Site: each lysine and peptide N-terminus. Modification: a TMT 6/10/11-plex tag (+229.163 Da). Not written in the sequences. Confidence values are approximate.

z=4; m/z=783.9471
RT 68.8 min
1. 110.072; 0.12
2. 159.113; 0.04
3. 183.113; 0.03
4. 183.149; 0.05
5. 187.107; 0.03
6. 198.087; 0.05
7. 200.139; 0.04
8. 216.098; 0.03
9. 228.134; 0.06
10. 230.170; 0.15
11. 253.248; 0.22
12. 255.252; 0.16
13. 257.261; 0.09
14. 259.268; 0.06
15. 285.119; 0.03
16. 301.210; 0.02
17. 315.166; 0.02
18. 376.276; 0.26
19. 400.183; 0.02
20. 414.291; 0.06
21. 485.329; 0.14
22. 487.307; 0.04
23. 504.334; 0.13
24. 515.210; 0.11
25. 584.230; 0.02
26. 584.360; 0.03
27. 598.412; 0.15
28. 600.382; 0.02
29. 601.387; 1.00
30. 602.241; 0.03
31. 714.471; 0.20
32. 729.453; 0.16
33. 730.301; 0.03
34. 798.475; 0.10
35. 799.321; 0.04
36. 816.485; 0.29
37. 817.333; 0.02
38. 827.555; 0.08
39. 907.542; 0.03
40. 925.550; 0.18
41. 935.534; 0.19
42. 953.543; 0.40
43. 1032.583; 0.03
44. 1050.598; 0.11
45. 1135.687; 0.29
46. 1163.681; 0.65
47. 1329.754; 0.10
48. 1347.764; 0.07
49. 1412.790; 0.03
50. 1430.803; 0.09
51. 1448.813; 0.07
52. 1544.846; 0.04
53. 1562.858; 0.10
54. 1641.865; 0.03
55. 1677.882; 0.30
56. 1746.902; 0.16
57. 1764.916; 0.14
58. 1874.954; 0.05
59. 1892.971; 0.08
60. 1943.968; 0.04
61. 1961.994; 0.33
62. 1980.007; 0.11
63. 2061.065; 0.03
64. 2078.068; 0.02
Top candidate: AIAIMSHPIPSTNDSQSVQVILPQK (0.99)
Modified residues: only the fixed ones; Molecular formula: C133[13C]8H236N34[15N]2O41S; Precursor mass error: +5.6 ppm; Bond coverage: 21 of 24; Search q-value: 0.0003; Precursor neutral mass: 3131.759 Da
Peak assignments: y3 (601.39), b9 (1163.68), b7 (953.54), b17-H2O (1961.99), b14 (1677.88), a9 (1135.69), b6 (816.49), y1 (376.28), y4 (714.47), b7-H2O (935.53), a7 (925.55), b5 (729.45), b15-H2O (1746.90), b4 (598.41), intact tag (230.17), b15 (1764.92), b3 (485.33), y2 (504.33), imm H (110.07), int. PSTND (515.21), b8 (1050.60), b17 (1980.01), b13 (1562.86), b6-H2O (798.48), b11-H2O (1329.75), b12-H2O (1430.80), y5 (827.56), b16 (1892.97), b11 (1347.76), b12 (1448.81), b2 (414.29), int. VQ (228.13), b16-H2O (1874.95), int. TN-H2O (198.09), int. SV-CO (159.11), b13-H2O (1544.85), int. VQ-CO (200.14), y2-NH3 (487.31), int. SV (187.11), int. PSTNDS (602.24), int. TN (216.10), b18-H2O (2061.07), b8-H2O (1032.58), y3-NH3 (584.36), int. QSV (315.17), int. PSTN (400.18), b1 (301.21)

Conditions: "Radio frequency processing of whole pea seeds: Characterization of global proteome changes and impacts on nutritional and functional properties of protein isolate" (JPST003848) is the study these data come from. Source species: Lathyrus oleraceus subsp. oleraceus. Sample conditions: material: seed protein isolate. Digestion protease: trypsin. MS used: Q Exactive.